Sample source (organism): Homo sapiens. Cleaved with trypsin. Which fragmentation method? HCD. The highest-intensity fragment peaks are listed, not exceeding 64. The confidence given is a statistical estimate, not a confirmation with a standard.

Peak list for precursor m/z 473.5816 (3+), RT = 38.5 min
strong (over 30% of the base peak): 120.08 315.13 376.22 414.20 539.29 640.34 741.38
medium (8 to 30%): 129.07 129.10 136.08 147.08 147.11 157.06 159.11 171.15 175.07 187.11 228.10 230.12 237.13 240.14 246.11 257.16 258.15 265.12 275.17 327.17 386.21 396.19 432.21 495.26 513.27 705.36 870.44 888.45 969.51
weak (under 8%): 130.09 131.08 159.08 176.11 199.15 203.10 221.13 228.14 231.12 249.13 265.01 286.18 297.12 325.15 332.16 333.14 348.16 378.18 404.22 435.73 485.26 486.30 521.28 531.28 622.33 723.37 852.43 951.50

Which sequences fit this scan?
1. SSASVVFTTYTQK | 0.99

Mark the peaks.
F immonium (120.08); y1-H2O+ (129.10); y1-NH3+ (130.09); int SA-CO (131.08); Y immonium (136.08); a2+ (147.08); y1+ (147.11); b2-H2O+ (157.06); int SA (159.08); int SV-CO (159.11); int VV-CO (171.15); b2+ (175.07); int SV (187.11); int VV (199.15); int TT (203.10); int FT-CO (221.13); b3-H2O+ (228.10); int TQ (230.12); int FT-H2O (231.12); int TY-CO (237.13); b3+ (246.11); int FT (249.13); y2-H2O+ (257.16); y2-NH3+ (258.15); int TY (265.12); y2+ (275.17); int SVV (286.18); b4-H2O+ (315.13); b4+ (333.14); y3+ (376.22); a5+ (404.22); b5-H2O+ (414.20); b5+ (432.21); y7-H2O++ (435.73); y8-H2O++ (485.26); b6-H2O+ (513.27); y4-H2O+ (521.28); b6+ (531.28); y4+ (539.29); y5-H2O+ (622.33); y5+ (640.34); y6-H2O+ (723.37); y6+ (741.38); y7-H2O+ (870.44); y7+ (888.45); y8-H2O+ (969.51)

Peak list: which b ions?
b2, b3, b4, b5 and b6.